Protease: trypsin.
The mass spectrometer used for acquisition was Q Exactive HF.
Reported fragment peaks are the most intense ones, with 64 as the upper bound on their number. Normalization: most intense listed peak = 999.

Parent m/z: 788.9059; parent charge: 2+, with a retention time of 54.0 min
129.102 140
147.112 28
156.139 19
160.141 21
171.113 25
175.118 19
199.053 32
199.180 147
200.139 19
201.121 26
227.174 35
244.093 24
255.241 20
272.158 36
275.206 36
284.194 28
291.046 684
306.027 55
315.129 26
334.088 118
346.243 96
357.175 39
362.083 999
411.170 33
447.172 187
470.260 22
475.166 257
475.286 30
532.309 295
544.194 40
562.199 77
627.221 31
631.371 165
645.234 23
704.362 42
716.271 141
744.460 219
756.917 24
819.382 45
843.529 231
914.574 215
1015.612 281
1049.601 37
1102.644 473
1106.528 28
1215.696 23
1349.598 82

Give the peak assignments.
y_1: 147.112
y_2: 275.206
y_3: 346.243
y_4: 475.286
y_5: 532.309
y_6: 631.371
y_7: 744.460
y_8: 843.529
y_9: 914.574
y_10: 1015.612
y_11: 1102.644
b_2: 291.046
b_3: 362.083
b_4: 475.166
b_5: 562.199
y_1-H2O: 129.102
b_4-CH4SO: 411.170
b_5-H2O: 544.194
b_6-H2O: 645.234
b_7-H2O: 716.271
a_3: 334.088
a_4: 447.172
int(AV): 171.113
int(AK): 200.139
int(LS): 201.121
int(ALS): 272.158
int(AVL): 284.194
int(VGEA): 357.175

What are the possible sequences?
1) C(+39.99)M(+15.99)ALSTAVLVGEAKK (confidence 90%)

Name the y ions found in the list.
y1, y2, y3, y4, y5, y6, y7, y8, y9, y10 and y11.

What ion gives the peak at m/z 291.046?
The ion b_2 accounts for m/z 291.046: the first 2 residues (CM), charge 1+.